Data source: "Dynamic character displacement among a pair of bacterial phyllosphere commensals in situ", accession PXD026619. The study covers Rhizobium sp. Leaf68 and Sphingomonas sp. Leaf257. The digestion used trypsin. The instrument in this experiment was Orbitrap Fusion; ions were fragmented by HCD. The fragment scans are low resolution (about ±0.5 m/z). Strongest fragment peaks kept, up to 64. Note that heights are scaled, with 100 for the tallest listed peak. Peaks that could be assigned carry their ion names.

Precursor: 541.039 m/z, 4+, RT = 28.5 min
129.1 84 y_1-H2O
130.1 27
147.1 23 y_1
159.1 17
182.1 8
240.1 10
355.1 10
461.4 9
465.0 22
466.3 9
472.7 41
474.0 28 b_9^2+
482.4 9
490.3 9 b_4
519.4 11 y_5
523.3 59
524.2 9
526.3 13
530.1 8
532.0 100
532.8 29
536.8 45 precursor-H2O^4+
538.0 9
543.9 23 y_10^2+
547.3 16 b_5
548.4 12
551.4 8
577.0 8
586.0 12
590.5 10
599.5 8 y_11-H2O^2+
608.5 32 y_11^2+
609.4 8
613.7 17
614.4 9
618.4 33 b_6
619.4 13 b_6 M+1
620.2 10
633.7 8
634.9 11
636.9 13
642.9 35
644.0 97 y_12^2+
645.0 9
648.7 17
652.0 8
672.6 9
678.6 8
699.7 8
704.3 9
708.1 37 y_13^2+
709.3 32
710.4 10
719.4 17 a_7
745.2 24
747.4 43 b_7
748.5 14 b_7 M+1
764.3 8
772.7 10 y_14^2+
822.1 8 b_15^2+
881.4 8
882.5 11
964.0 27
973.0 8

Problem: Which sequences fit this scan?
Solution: {"SRFVGAEKAENARPELTSAK": "99%"}

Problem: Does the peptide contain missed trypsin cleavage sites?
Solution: The enzyme failed to cut after R2 and K8, giving a count of 2.

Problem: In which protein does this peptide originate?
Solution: Electron transfer flavoprotein subunit alpha/FixB family protein (N4G62_05470, A0ABU5LNG8, Sphingomonas sanguinis), residues 175 to 194; the same sequence is also encoded elsewhere (other genes: 6).

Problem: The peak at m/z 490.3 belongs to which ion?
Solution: Ion b_4 is the peak at m/z 490.3: the first 4 residues (SRFV), charge 1+.

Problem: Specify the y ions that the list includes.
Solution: y1, y5, y10, y11, y12, y13 and y14.